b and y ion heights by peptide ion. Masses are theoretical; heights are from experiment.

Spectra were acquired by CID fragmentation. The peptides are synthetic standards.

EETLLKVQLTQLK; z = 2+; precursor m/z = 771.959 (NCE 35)
365.727 43 y6 2+
407.239 14 b7 2+
479.308 57 y8 2+
489.303 29 y4
602.387 29 y5
642.916 71 y11 2+
698.906 29 b12 2+
707.437 86 y12 2+
730.446 43 y6
813.472 29 b7
829.514 100 y7
957.609 100 y8
1070.693 57 y9
1413.868 14 y12

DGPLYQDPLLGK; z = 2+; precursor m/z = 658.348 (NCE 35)
204.134 15 y2
270.108 11 b3
317.218 8 y3
383.193 15 b4
385.724 2 y7 2+
430.302 2 y4
467.256 3 y8 2+
523.798 1 y9 2+
527.355 35 y5
546.256 57 b5
572.324 90 y10 2+
600.835 18 y11 2+
642.382 47 y6
674.314 15 b6
770.441 100 y7
789.341 19 b7
933.504 84 y8
999.478 10 b9
1046.588 4 y9
1112.562 44 b10
1169.584 8 b11

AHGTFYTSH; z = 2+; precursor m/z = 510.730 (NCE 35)
156.077 13 y1
209.103 53 b2
243.109 12 y2
266.125 7 b3
327.648 2 y5 2+
344.156 6 y3
367.172 6 b4
475.212 42 y8 2+
654.288 9 y5
677.304 5 b6
755.336 10 y6
778.352 6 b7
812.357 100 y7
865.384 15 b8

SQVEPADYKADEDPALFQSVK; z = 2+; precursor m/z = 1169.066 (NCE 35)
444.209 5 b4
461.272 3 y4
608.340 9 y5
721.424 4 y6
727.326 7 b7
792.461 1 y7
805.907 3 y14 2+
863.420 2 y15 2+
865.399 2 b16 2+
889.514 100 y8
890.389 53 b8
938.934 6 b17 2+
947.465 58 y17 2+
1002.963 13 b18 2+
1004.541 13 y9
1011.986 7 y18 2+
1018.484 2 b9
1046.479 1 b19 2+
1061.521 9 y19 2+
1089.521 5 b10
1096.013 2 b20 2+
1133.584 14 y10
1204.548 10 b11
1248.611 10 y11
1319.648 20 y12
1333.591 6 b12
1447.743 8 y13
1448.618 63 b13
1610.806 23 y14
1616.708 2 b15
1725.833 3 y15
1729.792 5 b16
1876.860 4 b17
1893.923 8 y17

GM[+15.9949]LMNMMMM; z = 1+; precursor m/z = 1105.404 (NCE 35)
449.189 5 b4
563.232 6 b5
657.223 6 y5
694.272 31 b6
825.313 51 b7
956.353 100 b8

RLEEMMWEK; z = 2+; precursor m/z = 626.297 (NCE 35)
270.192 3 b2
276.155 11 y2
399.235 11 b3
427.183 1 y6 2+
462.235 23 y3
488.723 5 b7 2+
528.278 26 b4
548.246 1 y8 2+
553.244 4 b8 2+
593.275 15 y4
659.318 24 b5
724.316 19 y5
790.359 100 b6
853.358 10 y6
976.438 88 b7
982.401 3 y7
1095.485 5 y8
1105.480 93 b8